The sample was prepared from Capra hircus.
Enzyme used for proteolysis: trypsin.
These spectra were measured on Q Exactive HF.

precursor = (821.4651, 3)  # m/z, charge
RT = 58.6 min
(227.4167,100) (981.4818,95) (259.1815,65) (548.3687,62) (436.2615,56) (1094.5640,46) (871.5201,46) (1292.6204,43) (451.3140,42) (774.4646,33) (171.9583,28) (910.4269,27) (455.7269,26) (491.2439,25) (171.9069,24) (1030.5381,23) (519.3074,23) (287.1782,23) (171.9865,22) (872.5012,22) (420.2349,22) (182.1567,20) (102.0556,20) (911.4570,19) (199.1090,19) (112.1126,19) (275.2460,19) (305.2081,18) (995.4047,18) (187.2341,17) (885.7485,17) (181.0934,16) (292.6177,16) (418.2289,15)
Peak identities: y1+ 451.3140 | y2+ 548.3687 | y4+ 774.4646 | y5+ 871.5201 | y5++ 436.2615 | b1+ 420.2349 | b2+ 519.3074 | b6+ 981.4818 | b7+ 1094.5640 | Imm-E 102.0556
Shortlist:
  [+304.2054]-N[+0.9840]VFDEAILAALEPPEPK[+304.2054] [0.90]
Modified residues: an iTRAQ 8-plex tag on the N-terminus, deamidation on N1 and an iTRAQ 8-plex tag on K17
Elemental formula: C99[13C]14H180N24[15N]2O34
Calculated mass: 2461.3566 Da
Precursor mass error: +6.9 ppm
Share of listed intensity explained: 41%
Stretches of unproven order: F3-A6, L8-E12, P14-E15